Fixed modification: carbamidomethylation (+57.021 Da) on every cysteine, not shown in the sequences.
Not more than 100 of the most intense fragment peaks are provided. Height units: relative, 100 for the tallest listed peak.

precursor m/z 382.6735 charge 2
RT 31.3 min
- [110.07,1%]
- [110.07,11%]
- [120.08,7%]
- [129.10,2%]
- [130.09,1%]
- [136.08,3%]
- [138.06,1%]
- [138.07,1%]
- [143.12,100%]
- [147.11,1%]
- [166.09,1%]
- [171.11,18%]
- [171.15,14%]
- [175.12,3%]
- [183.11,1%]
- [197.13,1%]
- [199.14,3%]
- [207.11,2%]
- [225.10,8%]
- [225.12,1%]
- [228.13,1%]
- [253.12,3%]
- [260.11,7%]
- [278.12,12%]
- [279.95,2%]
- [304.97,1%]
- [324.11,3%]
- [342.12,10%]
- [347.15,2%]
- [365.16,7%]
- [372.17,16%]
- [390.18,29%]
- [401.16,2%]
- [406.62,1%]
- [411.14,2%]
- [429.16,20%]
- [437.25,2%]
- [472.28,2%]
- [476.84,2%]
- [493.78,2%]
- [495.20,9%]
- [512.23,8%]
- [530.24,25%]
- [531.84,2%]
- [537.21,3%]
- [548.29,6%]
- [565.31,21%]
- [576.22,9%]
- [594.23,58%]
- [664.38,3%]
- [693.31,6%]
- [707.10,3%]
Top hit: AVGM[+15.9949]HSF - confident
Modified residues: oxidation on M4
Chemical formula: C33H49N9O10S
Precursor mass error: +0.2 ppm
Source protein: Haloacid dehalogenase-like hydrolase domain-containing protein 3 (HDHD3, Q9BSH5)
Species: Homo sapiens
Measured neutral mass: 763.332 Da
Residues whose order the peaks leave open: none
Fragment assignments: 166.09 y1 | 253.12 y2 | 390.18 y3 | 537.21 y4 | 594.23 y5 | 693.31 y6 | 347.15 y6^2 | 171.11 b2 | 228.13 b3 | 512.23 b5 | 372.17 y3-H2O | 530.24 y5-CH4SO | 576.22 y5-H2O | 143.12 a2 | 225.10 int. HS | 342.12 int. GM[+15.9949]H | 429.16 int. GM[+15.9949]HS | 110.07 immonium H | 120.08 immonium F

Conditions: Species: Homo sapiens. Fragmented using HCD.